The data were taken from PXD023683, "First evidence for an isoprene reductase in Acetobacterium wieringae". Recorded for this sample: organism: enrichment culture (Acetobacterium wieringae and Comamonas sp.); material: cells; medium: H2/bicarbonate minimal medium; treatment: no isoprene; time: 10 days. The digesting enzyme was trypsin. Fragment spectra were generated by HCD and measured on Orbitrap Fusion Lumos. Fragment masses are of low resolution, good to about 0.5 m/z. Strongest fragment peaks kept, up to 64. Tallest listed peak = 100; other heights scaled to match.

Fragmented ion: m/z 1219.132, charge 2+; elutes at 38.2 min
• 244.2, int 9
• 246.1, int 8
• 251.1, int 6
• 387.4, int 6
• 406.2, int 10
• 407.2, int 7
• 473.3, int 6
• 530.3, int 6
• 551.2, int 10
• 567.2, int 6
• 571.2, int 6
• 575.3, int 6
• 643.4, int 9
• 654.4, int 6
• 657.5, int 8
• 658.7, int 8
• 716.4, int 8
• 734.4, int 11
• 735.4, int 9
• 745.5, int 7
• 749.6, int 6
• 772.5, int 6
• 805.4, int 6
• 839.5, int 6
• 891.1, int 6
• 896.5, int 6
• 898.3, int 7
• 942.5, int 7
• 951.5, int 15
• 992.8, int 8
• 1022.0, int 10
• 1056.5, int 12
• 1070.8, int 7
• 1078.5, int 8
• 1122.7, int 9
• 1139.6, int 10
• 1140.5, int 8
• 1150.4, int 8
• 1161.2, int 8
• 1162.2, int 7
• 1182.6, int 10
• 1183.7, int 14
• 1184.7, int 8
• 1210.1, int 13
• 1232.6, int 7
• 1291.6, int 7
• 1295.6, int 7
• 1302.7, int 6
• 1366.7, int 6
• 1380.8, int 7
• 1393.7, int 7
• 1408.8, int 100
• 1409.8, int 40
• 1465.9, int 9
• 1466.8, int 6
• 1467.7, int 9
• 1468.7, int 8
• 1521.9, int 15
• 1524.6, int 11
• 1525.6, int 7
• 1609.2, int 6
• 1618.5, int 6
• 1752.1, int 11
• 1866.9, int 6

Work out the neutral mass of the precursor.
The value is 2436.249 Da, the product of (m/z − 1.00728) and 2.

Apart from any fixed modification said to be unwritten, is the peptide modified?
No modification to report.

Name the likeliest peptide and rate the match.
1. ASVEPTTTELPQPNTVDAILNAR (confidence 0.99)

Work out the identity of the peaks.
  1408.8 y(13)
  1409.8 y(13) 13C
  1521.9 y(14)
  1183.7 y(11)
  1210.1 prec-H2O^2
  1752.1 y(16)
  1465.9 b(14)
  657.5 y(6)
  1184.7 y(11) 13C
  246.1 y(2)
  898.3 b(9)-H2O
  772.5 y(7)
  387.4 b(4)
  473.3 y(4)
  1466.8 b(14) 13C